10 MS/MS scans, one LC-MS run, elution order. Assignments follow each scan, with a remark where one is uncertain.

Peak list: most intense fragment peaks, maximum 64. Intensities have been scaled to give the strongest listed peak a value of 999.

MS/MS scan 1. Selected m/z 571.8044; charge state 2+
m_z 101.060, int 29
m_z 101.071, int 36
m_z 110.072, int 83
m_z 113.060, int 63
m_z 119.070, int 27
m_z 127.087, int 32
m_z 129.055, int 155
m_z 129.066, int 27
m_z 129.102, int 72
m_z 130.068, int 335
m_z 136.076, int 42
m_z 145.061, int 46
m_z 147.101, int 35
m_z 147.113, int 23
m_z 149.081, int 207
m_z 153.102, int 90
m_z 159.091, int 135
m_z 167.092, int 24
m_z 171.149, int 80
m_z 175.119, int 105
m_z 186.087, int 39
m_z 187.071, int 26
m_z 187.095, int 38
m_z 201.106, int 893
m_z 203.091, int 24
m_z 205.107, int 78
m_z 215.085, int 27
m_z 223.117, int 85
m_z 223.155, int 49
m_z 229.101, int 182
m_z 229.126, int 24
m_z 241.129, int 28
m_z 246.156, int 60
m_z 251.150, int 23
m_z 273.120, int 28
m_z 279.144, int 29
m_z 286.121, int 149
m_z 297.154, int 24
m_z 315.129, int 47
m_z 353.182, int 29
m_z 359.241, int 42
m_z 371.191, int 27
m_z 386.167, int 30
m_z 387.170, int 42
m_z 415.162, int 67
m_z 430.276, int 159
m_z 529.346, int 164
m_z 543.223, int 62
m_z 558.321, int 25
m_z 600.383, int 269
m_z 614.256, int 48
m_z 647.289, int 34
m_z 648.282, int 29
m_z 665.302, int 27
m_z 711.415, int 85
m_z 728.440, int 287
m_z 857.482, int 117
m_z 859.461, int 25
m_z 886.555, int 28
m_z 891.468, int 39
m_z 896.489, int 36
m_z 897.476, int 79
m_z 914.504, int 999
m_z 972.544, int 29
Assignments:
101.071 → imm Q
175.119 → y1
187.071 → int(GE)
201.106 → a2
229.101 → b2
229.126 → y2-NH3
246.156 → y2
286.121 → b3
315.129 → int(GEQ)
359.241 → y3
386.167 → int(GEQA)
387.170 → a4
415.162 → b4
430.276 → y4
529.346 → y5
543.223 → b5
600.383 → y6
614.256 → b6
711.415 → y7-NH3
728.440 → y7
857.482 → y8
896.489 → y9-H2O
897.476 → y9-NH3
914.504 → y9
Proposed peptide: (+26)-AMGEQAVALAR
Estimated confidence: 0.80

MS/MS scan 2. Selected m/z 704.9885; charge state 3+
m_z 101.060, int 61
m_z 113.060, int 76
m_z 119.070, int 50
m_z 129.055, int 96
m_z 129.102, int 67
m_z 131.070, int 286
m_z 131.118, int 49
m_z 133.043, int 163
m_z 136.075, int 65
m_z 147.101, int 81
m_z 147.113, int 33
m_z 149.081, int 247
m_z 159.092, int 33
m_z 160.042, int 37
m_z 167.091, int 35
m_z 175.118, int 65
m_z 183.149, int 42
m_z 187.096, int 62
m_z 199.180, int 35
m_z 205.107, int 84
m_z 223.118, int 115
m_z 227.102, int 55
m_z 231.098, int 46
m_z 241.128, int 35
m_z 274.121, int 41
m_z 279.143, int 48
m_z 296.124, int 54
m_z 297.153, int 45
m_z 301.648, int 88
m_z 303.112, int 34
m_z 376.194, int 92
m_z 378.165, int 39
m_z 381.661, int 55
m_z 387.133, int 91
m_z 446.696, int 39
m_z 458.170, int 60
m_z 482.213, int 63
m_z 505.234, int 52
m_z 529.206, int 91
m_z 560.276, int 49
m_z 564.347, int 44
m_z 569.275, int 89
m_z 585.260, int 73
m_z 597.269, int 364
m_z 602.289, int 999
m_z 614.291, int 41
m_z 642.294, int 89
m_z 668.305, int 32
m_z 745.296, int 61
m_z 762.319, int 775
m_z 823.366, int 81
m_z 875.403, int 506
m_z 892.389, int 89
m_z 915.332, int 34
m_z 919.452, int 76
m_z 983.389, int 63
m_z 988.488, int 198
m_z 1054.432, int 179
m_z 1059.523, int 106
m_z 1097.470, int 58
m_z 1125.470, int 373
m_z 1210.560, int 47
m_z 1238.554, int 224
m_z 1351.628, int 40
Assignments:
133.043 → imm C(cam)
175.118 → y1
227.102 → int(PE)
274.121 → int(LC(cam))
301.648 → y5 2+
303.112 → int(C(cam)AA)
376.194 → y3
381.661 → y6 2+
387.133 → b3
458.170 → int(PEC(cam)A)
505.234 → y4
529.206 → int(PEC(cam)AA)
569.275 → a5
585.260 → y5-NH3
597.269 → b5
602.289 → y5
642.294 → int(PEC(cam)AAL)
668.305 → int(PIPEC(cam)A)
745.296 → y6-NH3
762.319 → y6
823.366 → b7
875.403 → y7
919.452 → y16-NH3 2+
983.389 → b8
988.488 → y8
1054.432 → b9
1059.523 → y9
1097.470 → a10
1125.470 → b10
1210.560 → a11
1238.554 → b11
1351.628 → b12
Proposed peptide: C(pyrocam)DKPIPEC(cam)AALLC(cam)PENSR
Estimated confidence: 0.70

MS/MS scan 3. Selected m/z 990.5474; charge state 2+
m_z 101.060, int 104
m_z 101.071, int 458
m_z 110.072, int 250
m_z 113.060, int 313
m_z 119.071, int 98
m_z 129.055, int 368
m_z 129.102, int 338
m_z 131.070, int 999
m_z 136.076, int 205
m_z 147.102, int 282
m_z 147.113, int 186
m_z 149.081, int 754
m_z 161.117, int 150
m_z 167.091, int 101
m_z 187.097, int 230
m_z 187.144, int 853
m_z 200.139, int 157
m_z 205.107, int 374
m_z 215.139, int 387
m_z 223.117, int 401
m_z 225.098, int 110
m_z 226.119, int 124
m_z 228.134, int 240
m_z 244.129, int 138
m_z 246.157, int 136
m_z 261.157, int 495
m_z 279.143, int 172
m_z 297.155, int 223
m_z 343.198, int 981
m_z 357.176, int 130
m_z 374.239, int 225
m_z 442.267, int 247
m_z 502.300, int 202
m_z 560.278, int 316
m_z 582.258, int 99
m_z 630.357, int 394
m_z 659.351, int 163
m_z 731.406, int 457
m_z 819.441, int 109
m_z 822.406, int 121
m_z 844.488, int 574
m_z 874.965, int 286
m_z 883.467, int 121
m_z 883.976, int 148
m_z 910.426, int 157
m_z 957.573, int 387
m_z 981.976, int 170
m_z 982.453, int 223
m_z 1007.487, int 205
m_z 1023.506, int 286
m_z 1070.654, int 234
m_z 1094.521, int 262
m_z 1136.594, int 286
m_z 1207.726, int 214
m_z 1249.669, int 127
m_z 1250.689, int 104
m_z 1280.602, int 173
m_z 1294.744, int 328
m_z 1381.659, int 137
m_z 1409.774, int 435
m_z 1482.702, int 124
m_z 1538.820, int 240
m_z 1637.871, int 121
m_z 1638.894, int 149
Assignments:
101.071 → imm Q
110.072 → imm H
129.102 → y1-H2O
147.113 → y1
187.144 → a2
200.139 → int(QV-CO)
215.139 → b2
225.098 → int(SH)
228.134 → int(QV)
244.129 → y2-NH3
261.157 → y2
343.198 → b3
357.176 → int(QVE)
374.239 → y3
442.267 → b4
502.300 → y5
560.278 → b10-NH3 2+
630.357 → y7
731.406 → y8
819.441 → y16 2+
844.488 → y9
874.965 → y17-NH3 2+
883.467 → y17 2+
883.976 → y17 2+ M+1
910.426 → b8
957.573 → y10
1023.506 → b9
1070.654 → y11
1136.594 → b10
1207.726 → y12
1249.669 → b11
1294.744 → y13
1409.774 → y14
1538.820 → y15
1637.871 → y16
Proposed peptide: TIQVEN(deam)SHLILTGAGALNK
Estimated confidence: 0.99
PTMs: deamidation on N6
Theoretical neutral mass: 1979.0688 Da
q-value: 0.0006

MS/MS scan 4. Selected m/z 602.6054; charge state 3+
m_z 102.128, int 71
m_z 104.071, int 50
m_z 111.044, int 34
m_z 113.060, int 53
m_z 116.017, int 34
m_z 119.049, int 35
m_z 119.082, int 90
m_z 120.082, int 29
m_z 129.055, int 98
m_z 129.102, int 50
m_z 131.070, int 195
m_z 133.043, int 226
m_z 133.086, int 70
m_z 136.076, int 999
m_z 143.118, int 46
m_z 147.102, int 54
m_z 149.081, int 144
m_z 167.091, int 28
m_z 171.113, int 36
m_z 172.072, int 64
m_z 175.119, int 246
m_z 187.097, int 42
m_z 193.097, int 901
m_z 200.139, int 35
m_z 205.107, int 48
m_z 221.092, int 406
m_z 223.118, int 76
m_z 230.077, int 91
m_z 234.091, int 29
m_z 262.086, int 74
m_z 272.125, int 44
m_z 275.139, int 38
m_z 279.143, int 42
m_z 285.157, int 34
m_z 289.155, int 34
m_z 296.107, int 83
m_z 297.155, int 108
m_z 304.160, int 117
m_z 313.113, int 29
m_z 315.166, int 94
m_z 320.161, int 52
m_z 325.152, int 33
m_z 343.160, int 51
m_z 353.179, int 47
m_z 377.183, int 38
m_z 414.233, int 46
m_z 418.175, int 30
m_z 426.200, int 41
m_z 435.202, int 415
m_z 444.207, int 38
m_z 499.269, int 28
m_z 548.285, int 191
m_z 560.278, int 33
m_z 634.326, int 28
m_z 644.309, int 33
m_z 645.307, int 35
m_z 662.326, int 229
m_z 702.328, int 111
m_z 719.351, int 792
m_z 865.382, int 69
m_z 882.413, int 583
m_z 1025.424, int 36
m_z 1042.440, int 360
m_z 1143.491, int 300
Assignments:
133.043 → imm C(cam)
136.076 → imm Y
143.118 → int(GL-CO)
171.113 → int(GL)
172.072 → int(GN)
175.119 → y1
193.097 → a2
221.092 → b2
230.077 → int(GDG)
234.091 → int(TC(cam)-CO)
262.086 → int(TC(cam))
272.125 → int(VGD)
285.157 → int(GNI)
304.160 → y2
320.161 → b3
343.160 → int(GDGL)
377.183 → b4
418.175 → y3-NH3
435.202 → y3
548.285 → y4
644.309 → b7-H2O
645.307 → y5-NH3
702.328 → y6-NH3
719.351 → y6
865.382 → y7-NH3
882.413 → y7
1025.424 → y8-NH3
1042.440 → y8
Proposed peptide: GYVGDGLTC(cam)YGNIMER via the M+1 peak
Estimated confidence: 0.99
PTMs: carbamidomethylation on C9
Theoretical neutral mass: 1803.7920 Da
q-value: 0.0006

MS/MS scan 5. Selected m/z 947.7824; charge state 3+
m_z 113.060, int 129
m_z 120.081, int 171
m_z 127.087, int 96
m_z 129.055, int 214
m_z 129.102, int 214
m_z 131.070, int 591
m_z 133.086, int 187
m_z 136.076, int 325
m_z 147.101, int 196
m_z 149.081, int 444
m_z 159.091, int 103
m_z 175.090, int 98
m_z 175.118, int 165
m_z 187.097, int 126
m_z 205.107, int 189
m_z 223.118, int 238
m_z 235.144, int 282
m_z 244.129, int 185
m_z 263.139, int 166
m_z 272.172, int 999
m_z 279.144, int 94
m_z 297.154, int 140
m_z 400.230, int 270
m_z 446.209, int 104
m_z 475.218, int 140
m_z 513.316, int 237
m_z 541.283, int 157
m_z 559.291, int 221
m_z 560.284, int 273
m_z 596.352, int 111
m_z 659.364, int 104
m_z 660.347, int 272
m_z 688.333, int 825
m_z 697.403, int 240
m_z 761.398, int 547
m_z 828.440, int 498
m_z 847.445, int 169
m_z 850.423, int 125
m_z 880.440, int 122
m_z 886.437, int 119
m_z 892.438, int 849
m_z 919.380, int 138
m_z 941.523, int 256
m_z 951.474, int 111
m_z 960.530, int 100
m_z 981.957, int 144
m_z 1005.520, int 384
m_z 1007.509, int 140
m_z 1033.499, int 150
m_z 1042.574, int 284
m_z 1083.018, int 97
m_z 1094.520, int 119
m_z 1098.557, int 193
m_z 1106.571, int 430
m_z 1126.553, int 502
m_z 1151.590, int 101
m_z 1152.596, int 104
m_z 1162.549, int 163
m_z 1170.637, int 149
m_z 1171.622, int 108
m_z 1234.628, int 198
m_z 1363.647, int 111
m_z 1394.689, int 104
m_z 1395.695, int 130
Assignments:
120.081 → imm F
175.090 → a2
175.118 → y1
244.129 → int(DK)
272.172 → y2
400.230 → y3
446.209 → b4
475.218 → int(EPTF)
513.316 → y4
541.283 → b5-H2O
559.291 → b5
596.352 → y5-CH4SO
660.347 → y5
688.333 → b6
697.403 → y6-CH4SO
761.398 → y6
828.440 → y7-CH4SO
886.437 → b8
892.438 → y7
941.523 → y8-CH4SO
1005.520 → y8
1033.499 → b9
1042.574 → y9-CH4SO
1106.571 → y9
1162.549 → b10
1170.637 → y10-CH4SO
1234.628 → y10
Proposed peptide: AMDKLEPTFESNNEQTIMTM(ox)LQPR via the M+1 peak
Estimated confidence: 0.95
PTMs: oxidation on M20
Theoretical neutral mass: 2839.3191 Da
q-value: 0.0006

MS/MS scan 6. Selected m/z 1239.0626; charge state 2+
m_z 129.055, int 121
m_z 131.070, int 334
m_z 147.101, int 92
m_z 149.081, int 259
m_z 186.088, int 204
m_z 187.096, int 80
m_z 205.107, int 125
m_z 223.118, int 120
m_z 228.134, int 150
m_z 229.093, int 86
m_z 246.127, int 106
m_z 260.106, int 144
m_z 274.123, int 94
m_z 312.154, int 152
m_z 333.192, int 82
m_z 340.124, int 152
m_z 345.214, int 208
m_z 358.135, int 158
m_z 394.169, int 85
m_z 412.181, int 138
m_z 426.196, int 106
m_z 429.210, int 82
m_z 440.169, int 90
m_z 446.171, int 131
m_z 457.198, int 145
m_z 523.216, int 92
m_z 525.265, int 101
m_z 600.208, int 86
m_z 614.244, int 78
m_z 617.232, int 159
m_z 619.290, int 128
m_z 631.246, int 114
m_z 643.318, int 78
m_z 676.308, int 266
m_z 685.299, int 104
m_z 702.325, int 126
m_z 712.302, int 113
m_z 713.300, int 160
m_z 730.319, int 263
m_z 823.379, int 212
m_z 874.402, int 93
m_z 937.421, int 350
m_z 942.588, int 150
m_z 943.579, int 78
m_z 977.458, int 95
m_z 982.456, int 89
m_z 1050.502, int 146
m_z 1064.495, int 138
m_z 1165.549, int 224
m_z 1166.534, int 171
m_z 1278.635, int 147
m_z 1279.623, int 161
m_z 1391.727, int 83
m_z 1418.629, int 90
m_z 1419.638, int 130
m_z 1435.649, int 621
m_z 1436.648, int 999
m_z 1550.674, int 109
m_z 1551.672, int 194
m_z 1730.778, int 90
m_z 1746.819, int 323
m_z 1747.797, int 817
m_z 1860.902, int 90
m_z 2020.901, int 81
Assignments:
312.154 → int(PVD)
340.124 → b4-H2O
345.214 → y3
358.135 → b4
600.208 → b6-NH3
617.232 → b6
619.290 → y5
676.308 → y6
702.325 → a7
712.302 → b7-H2O
713.300 → b7-NH3
730.319 → b7
823.379 → y7
937.421 → y8
1050.502 → y9
1418.629 → y12-NH3
1419.638 → y12-NH3 M+1
1435.649 → y12
1436.648 → y12 M+1
1550.674 → y13
1551.672 → y13 M+1
Proposed peptide: GDGQVC(cam)LPVDPC(cam)QINFGNC(cam)PTK via the M+1 peak
Estimated confidence: 0.70
Other possibilities: GDGQVC(cam)LPVDPC(cam)Q(deam)INFGNC(cam)PTK (confidence 0.30)
A deamidated peptide is hard to tell from a heavier isotope of the unmodified one.

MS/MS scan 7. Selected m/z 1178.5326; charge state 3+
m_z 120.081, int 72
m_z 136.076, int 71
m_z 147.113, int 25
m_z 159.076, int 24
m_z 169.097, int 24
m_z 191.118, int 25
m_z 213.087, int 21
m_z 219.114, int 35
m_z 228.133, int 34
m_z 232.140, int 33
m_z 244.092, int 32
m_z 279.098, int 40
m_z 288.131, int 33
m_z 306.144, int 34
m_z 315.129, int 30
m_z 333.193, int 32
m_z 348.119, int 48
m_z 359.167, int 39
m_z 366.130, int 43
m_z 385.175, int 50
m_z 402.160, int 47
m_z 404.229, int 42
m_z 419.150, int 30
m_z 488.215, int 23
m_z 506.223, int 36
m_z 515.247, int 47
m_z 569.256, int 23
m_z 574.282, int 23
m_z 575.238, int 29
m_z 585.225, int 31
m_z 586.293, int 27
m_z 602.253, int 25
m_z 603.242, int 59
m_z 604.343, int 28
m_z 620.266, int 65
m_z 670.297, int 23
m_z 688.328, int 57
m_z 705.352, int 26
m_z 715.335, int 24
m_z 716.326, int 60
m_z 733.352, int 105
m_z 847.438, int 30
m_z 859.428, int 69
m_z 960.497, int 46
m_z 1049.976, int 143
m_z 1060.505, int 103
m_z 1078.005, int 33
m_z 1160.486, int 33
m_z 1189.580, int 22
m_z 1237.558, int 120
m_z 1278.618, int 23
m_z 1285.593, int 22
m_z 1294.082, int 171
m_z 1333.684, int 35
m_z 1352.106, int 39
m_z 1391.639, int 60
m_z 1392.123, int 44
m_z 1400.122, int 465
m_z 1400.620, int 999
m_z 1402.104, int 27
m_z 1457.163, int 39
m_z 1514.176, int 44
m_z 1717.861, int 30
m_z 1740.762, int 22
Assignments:
120.081 → imm F
136.076 → imm Y
159.076 → int(AS)
191.118 → a2
213.087 → int(PD)
219.114 → b2
228.133 → int(NI)
232.140 → y2
244.092 → int(EN)
279.098 → int(YD)
288.131 → b3-H2O
306.144 → b3
315.129 → int(AEN)
348.119 → int(DYS-H2O)
359.167 → b4-H2O
366.130 → int(DYS)
402.160 → int(SAEN)
488.215 → b5-H2O
506.223 → b5
602.253 → b6-H2O
603.242 → b6-NH3
620.266 → b6
705.352 → a7
715.335 → b7-H2O
716.326 → b7-NH3
733.352 → b7
1049.976 → y19 2+
1060.505 → y9
1237.558 → y22 2+
1285.593 → y23-NH3 2+
1294.082 → y23 2+
1391.639 → y25-NH3 2+
1400.122 → y25 2+
1400.620 → y25 2+ M+1
Proposed peptide: FASAENIPDLPYDYSSSLESVADETSPEREGR via the M+2 peak
Estimated confidence: 0.90
PTMs: none
Theoretical neutral mass: 3530.5961 Da
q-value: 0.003

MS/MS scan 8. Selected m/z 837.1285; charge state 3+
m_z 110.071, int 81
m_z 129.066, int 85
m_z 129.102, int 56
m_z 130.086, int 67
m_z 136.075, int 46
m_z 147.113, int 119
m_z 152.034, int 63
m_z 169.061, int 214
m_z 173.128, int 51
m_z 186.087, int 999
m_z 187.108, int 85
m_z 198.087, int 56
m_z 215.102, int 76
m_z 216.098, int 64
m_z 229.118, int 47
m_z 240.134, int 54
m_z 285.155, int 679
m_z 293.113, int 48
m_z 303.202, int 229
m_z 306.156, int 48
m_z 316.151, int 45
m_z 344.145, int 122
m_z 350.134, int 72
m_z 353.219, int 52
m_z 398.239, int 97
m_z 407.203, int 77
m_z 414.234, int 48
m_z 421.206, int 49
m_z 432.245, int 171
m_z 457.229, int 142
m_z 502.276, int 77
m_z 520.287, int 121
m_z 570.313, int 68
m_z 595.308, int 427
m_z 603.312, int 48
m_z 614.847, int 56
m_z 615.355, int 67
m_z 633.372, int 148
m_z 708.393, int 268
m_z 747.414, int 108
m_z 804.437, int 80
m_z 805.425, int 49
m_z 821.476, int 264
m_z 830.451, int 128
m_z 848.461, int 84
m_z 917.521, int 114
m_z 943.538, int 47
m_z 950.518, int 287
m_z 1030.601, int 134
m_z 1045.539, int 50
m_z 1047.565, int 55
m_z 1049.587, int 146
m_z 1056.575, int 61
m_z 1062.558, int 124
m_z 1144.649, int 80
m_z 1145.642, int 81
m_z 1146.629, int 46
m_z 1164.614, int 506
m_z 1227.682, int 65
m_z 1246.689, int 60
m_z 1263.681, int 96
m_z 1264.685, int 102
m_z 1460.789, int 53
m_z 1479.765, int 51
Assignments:
110.071 → imm H
129.102 → y1-H2O
130.086 → y1-NH3
136.075 → imm Y
147.113 → y1
169.061 → b2-NH3
186.087 → b2
187.108 → int(VD-CO)
198.087 → int(NT-H2O)
215.102 → int(VD)
216.098 → int(NT)
229.118 → int(VE)
285.155 → b3
293.113 → int(YE)
303.202 → y3
306.156 → int(PAH)
316.151 → int(TVD)
344.145 → int(DVE)
350.134 → int(YEG)
398.239 → b4
407.203 → int(PAHT)
414.234 → y4-H2O
432.245 → y4
457.229 → int(DVEL)
520.287 → int(PAHTL)
595.308 → y5
633.372 → int(PAHTLL)
708.393 → y6
804.437 → b8
821.476 → y7
917.521 → b9
950.518 → y8
1030.601 → b10
1047.565 → y19-NH3 2+
1049.587 → y9
1144.649 → b11
1164.614 → y10
1227.682 → b12-H2O
1263.681 → y11
1264.685 → y11 M+1
Proposed peptide: GQVLPAHTLLNTVDVELIYEGVK via the M+1 peak
Estimated confidence: 0.70
Other possibilities: GQVLPAHTLLN(deam)TVDVELIYEGVK (confidence 0.15)
A deamidated peptide is hard to tell from a heavier isotope of the unmodified one.

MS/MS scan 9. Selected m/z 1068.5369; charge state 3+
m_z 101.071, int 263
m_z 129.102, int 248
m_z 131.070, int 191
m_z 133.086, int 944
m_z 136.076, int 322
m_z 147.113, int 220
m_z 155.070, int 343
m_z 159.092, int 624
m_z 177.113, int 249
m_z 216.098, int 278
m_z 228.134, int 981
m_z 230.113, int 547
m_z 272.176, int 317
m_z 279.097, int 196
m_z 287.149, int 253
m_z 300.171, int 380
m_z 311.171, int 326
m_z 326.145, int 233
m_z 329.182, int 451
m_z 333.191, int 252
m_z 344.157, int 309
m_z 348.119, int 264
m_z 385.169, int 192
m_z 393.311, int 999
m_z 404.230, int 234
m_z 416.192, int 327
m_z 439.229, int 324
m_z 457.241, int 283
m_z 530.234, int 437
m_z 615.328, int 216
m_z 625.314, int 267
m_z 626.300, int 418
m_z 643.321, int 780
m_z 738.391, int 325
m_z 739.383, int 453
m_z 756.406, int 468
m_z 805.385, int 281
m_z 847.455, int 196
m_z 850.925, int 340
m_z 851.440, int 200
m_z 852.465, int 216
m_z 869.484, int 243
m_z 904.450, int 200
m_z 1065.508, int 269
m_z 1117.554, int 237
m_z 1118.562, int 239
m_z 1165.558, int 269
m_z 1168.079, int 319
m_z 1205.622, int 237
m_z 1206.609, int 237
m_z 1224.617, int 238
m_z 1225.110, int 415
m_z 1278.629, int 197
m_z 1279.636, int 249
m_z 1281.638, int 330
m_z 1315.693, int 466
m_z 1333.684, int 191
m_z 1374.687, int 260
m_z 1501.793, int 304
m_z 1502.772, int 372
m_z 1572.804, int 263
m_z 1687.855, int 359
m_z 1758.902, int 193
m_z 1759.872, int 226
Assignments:
101.071 → imm Q
129.102 → y1-H2O
147.113 → y1
159.092 → imm W
216.098 → int(NT)
228.134 → b2
230.113 → int(TQ)
272.176 → int(WL-CO)
300.171 → int(WL)
311.171 → b3-H2O
326.145 → int(NTQ-H2O)
329.182 → b3
344.157 → int(NTQ)
416.192 → int(TQW)
439.229 → b4-H2O
457.241 → b4
530.234 → int(NTQW)
615.328 → a5
625.314 → b5-H2O
626.300 → b5-NH3
643.321 → b5
738.391 → b6-H2O
739.383 → b6-NH3
756.406 → b6
805.385 → y7
852.465 → b7-NH3
869.484 → b7
904.450 → y8
1065.508 → y20-NH3 2+
1117.554 → y21 2+
1118.562 → y10
1168.079 → y22 2+
1205.622 → y11
1224.617 → y23 2+
1225.110 → y23 2+ M+1
1315.693 → y12-H2O
1501.793 → y13-H2O
1502.772 → y13-NH3
1572.804 → y14-H2O
1687.855 → y15
1758.902 → y16
Proposed peptide: INTQWLLTSGTTEAN(-nh3)AWKSTLVGHDTFTK
Estimated confidence: 0.50

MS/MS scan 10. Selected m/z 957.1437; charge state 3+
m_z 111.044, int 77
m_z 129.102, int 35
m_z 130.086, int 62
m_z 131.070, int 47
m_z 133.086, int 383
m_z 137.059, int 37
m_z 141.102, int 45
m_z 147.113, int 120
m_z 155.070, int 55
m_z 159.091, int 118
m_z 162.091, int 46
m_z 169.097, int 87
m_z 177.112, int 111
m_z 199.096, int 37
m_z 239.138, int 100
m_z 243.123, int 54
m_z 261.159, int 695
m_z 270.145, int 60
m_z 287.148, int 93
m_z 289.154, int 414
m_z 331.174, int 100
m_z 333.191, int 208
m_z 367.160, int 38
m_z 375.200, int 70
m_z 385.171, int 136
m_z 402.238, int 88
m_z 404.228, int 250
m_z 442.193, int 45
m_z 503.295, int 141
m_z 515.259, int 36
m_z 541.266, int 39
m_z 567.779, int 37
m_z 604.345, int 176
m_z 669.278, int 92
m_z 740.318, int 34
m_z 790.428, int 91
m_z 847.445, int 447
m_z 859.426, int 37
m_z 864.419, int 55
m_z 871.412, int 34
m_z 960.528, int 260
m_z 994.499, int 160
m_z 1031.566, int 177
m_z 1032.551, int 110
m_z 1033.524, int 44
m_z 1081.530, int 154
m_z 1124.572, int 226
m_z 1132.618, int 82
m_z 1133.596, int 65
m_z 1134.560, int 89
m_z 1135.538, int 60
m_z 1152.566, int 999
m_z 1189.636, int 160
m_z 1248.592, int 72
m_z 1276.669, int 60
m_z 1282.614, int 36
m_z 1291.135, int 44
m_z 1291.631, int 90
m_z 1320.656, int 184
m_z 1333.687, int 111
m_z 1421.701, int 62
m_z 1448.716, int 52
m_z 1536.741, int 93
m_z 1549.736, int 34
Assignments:
129.102 → y1-H2O
130.086 → y1-NH3
141.102 → int(AP-CO)
147.113 → y1
159.091 → imm W
162.091 → a1
169.097 → int(AP)
261.159 → a2
270.145 → int(PAT)
289.154 → b2
333.191 → y2
385.171 → int(PATD)
402.238 → b3
404.228 → y3
442.193 → int(PATDG)
541.266 → b9 2+
567.779 → b10-H2O 2+
604.345 → y5
790.428 → y6
847.445 → y7
859.426 → y17 2+
960.528 → y8
994.499 → b8
1031.566 → y9
1081.530 → b9
1124.572 → a10
1132.618 → y10
1134.560 → b10-H2O
1135.538 → b10-NH3
1152.566 → b10
1189.636 → y11
1276.669 → y12
1282.614 → y25-NH3 2+
1291.135 → y25 2+
1291.631 → y25 2+ M+1
1320.656 → b12
1333.687 → y13
1421.701 → b13
1448.716 → y14
1536.741 → b14
Proposed peptide: (+26)-YVLTGRYDSAPATDGSGTALGWTVAWK
Estimated confidence: 0.80

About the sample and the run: The biological source of the sample is Homo sapiens. The study looks for plasma proteins cleared by the receptor stabilin-2, whose damaging variants are linked to venous thrombosis. Cells stably expressing stabilin-2 fused to TurboID were incubated with human plasma and biotin. Biotinylated proteins from endocytic vesicles were purified on streptavidin and identified by mass spectrometry to find stabilin-2 specific ligands. Experimental condition: material: cultured cells incubated with human plasma; treatment: human plasma and biotin (TurboID proximity labeling); extract: streptavidin pull-down of biotinylated proteins. The digesting enzyme was trypsin. Mass spectrometer: Q Exactive. Fragmentation method: HCD.